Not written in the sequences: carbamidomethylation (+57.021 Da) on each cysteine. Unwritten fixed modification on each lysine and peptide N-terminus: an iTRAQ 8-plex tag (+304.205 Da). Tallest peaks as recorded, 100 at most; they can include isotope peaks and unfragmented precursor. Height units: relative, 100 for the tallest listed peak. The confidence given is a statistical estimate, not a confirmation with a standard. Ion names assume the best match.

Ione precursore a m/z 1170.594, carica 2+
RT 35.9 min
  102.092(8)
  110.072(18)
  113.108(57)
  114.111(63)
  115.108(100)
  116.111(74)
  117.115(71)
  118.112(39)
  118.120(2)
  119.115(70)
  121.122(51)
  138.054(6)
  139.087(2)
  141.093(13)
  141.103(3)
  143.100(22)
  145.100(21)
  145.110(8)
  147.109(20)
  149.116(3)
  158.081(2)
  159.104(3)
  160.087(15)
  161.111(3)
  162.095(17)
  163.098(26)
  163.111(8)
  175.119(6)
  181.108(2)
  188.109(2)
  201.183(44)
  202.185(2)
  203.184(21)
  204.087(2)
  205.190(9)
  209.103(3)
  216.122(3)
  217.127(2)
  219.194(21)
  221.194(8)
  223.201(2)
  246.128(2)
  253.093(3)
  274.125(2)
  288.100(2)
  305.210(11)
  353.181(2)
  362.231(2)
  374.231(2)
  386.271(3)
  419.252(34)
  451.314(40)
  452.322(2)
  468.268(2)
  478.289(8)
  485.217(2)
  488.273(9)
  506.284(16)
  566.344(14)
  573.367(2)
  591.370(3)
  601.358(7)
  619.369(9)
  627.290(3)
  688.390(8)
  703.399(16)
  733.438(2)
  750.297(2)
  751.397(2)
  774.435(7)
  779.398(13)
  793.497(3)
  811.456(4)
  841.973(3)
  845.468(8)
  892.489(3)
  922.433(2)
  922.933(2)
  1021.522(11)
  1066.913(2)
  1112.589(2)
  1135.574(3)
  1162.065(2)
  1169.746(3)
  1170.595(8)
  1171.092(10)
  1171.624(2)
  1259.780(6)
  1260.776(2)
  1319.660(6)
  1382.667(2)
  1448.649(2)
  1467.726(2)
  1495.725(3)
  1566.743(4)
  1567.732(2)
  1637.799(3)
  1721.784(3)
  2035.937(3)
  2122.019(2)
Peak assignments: y1 (451.314); y2 (566.344); y3 (703.399); y4 (774.435); y5 (845.468); y9 (1319.660); b1 (419.252); b2 (506.284); b3 (619.369); b4 (779.398); b5 (892.489); b6 (1021.522); b7 (1135.574); b10 (1495.725); b11 (1566.743); b12 (1637.799); b2-H2O (488.273); b3-H2O (601.358); a2 (478.289); a3 (591.370); parent-NH3^2 (1162.065); parent^2 (1170.595); Imm-H (110.072); tag ion (305.210); reporter (113.108); reporter (114.111); reporter (115.108); reporter (116.111); reporter (117.115); reporter (118.112); reporter (118.120); reporter (119.115); reporter (121.122); y1 M+1 (452.322); parent^2 M+1 (1171.092)
Best hit: NSLCIENSCIAAHDK 99%
PTMs: only the fixed ones
Elemental formula: C83[13C]14H162N28[15N]2O32S2
Matched intensity: 67%
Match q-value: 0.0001
From protein: Transforming growth factor-beta-induced protein ig-h3 (TGFBI, Q15582)
Protein's organism: Homo sapiens
Order taken from the database: S8-I10

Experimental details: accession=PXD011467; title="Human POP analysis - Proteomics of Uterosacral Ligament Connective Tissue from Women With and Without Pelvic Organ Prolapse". The biological material was derived from Homo sapiens. The sample: material: uterosacral ligament connective tissue. Protein cleavage by trypsin. Data acquired on Q Exactive.